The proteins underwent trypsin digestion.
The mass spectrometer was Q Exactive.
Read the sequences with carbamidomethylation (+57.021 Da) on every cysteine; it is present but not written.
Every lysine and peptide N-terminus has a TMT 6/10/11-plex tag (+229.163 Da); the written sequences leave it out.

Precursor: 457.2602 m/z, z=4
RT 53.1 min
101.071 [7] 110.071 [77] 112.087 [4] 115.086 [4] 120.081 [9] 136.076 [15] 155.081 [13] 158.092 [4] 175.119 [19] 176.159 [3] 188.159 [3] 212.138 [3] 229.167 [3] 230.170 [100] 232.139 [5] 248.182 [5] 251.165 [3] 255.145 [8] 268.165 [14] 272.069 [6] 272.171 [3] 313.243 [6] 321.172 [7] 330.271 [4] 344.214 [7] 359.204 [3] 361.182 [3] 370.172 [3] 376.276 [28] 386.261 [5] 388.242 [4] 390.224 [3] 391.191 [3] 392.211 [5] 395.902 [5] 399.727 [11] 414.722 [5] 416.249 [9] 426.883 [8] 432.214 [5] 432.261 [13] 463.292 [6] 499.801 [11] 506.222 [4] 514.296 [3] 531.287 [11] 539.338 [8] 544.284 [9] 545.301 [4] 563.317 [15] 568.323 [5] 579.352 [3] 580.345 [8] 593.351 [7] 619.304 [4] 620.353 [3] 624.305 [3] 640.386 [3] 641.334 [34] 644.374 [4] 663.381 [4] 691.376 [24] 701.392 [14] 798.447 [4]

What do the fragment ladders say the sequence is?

For precursor m/z 457.2602 and charge 4+: neutral mass 1825.012 Da.

y ions: C-terminus first, starting mass water plus a proton (19.018):
y1 175.119: +156.101 = R
y2 272.171: +97.052 = P
y3 359.204: +87.033 = S
y5 544.284: +185.080 = a gap (could be A + N, or G + Q, in either order)
y6 641.334: +97.050 = P
MH+ minus the last y ion: 1184.68 = an unresolved gap

Stepping through the b ions from the N-terminus, beginning from a proton (1.007):
b1 416.249: +415.242 = W with the terminal +229.16
b2 563.317: +147.068 = F
b3 691.376: +128.059 = Q

b 691.376 plus y 641.334 differs from the neutral mass plus two protons by 494.32 = a gap (could be H + K(+229.16), in either order)

So far the sequence reads WFQ<494.32>P<185.080>SPR, with masses in place of the unread parts.

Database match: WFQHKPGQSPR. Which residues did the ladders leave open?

- HK[+229.1629]: calculated 494.317, observed 494.32
- GQ: calculated 185.080, observed 185.080
The peptide's calculated mass is 1825.015 Da.

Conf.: confident
Explained peaks: 175.119 (y_1+ +R), 272.171 (y_2+ +P), 359.204 (y_3+ +S), 544.284 (y_5+ +GQ), 641.334 (y_6+ +P), 321.172 (y_6++), 499.801 (y_7++ +K), 568.323 (y_8++ +H), 416.249 (b_1+ +W), 563.317 (b_2+ +F), 691.376 (b_3+ +Q), 414.722 (b_4++ +H), 593.351 (b_5++ +K), 395.902 (b_5+++), 158.092 (y_1-NH3+), 255.145 (y_2-NH3+), 624.305 (y_6-NH3+), 545.301 (b_2-H2O+), 663.381 (a_3+), 155.081 (int. PG), 370.172 (int. PGQS), 101.071 (Imm-Q), 110.071 (Imm-H), 112.087 (Imm-R-NH3), 120.081 (Imm-F), 230.170 (whole tag)